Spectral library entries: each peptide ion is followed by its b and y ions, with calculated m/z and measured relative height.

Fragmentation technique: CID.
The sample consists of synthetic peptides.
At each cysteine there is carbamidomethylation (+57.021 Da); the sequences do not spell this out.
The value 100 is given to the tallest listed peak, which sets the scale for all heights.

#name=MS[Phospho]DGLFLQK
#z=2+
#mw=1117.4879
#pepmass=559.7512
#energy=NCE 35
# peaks
(268.1656 1)(y4(2+)) (275.1714 12)(y2) (299.0461 21)(b2) (353.2183 4)(y6(2+))
(388.2554 46)(y3) (410.7318 9)(y7(2+)) (414.0731 12)(b3) (471.0945 22)(b4)
(494.2310 9)(y8(2+)) (535.3239 100)(y4) (584.1786 7)(b5) (648.4079 2)(y5)
(705.4294 30)(y6) (731.2470 8)(b6) (820.4564 36)(y7) (844.3311 6)(b7)
(972.3896 17)(b8) (987.4547 30)(y8)
END

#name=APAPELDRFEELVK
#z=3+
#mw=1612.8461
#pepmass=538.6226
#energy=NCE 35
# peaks
(169.0972 5)(b2) (240.1343 6)(b3) (359.2653 1)(y3) (460.7636 3)(y7(2+))
(488.3079 1)(y4) (518.2771 2)(y8(2+)) (574.8192 3)(y9(2+)) (628.3013 2)(b11(2+))
(639.3405 3)(y10(2+)) (684.8433 2)(b12(2+)) (687.8668 100)(y11(2+)) (723.3854 93)(y12(2+))
(734.3776 1)(b13(2+)) (771.9117 19)(y13(2+))
END

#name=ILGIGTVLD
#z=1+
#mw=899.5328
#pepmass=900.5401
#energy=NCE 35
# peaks
(284.1969 6)(b3) (346.1973 4)(y3) (397.2809 8)(b4) (504.2664 5)(y5)
(555.3501 13)(b6) (617.3505 24)(y6) (654.4185 100)(b7) (674.3719 40)(y7)
(767.5026 74)(b8) (787.4560 26)(y8)
END

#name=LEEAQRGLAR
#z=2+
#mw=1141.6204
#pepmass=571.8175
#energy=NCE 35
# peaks
(175.1190 8)(y1) (243.1339 10)(b2) (246.1561 3)(y2) (350.7143 1)(y6(2+))
(359.2401 2)(y3) (372.1765 3)(b3) (386.2328 40)(y7(2+)) (416.2616 22)(y4)
(443.2137 3)(b4) (450.7541 100)(y8(2+)) (515.2755 5)(y9(2+)) (727.3734 8)(b6)
(784.3948 2)(b7) (897.4789 7)(b8) (968.5160 23)(b9)
END

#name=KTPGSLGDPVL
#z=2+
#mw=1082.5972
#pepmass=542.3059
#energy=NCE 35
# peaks
(230.1499 24)(b2) (231.1703 7)(y2) (328.2231 43)(y3) (427.2243 30)(b9(2+))
(443.2500 6)(y4) (471.2562 13)(b5) (476.7585 100)(b10(2+)) (500.2715 13)(y5)
(584.3402 17)(b6) (613.3555 20)(y6) (641.3617 9)(b7) (700.3876 4)(y7)
(756.3887 70)(b8) (757.4091 26)(y8) (853.4414 13)(b9) (854.4618 85)(y9)
(952.5098 48)(b10) (955.5095 4)(y10)
END

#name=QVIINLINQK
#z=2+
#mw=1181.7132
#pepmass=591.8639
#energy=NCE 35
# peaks
(228.1343 19)(b2) (341.2183 19)(b3) (389.2143 69)(y3) (421.7584 19)(y7(2+))
(454.3024 6)(b4) (478.3004 12)(y8(2+)) (502.2984 44)(y4) (615.3824 25)(y5)
(729.4254 100)(y6) (794.5134 12)(b7) (842.5094 50)(y7) (955.5935 50)(y8)
END

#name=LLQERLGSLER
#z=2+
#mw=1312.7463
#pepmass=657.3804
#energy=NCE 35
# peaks
(227.1754 2)(b2) (304.1616 2)(y2) (320.6925 1)(b5(2+)) (355.2340 4)(b3)
(377.2345 2)(b6(2+)) (405.7452 1)(b7(2+)) (415.7458 2)(y7(2+)) (417.2456 4)(y3)
(504.2776 7)(y4) (505.8033 6)(b9(2+)) (544.2964 10)(y9(2+)) (561.2991 19)(y5)
(600.8384 6)(y10(2+)) (640.3777 93)(b5) (674.3832 76)(y6) (753.4617 28)(b6)
(810.4832 21)(b7) (830.4843 2)(y7) (897.5153 31)(b8) (959.5269 2)(y8)
(1010.5993 45)(b9) (1139.6418 100)(b10)
END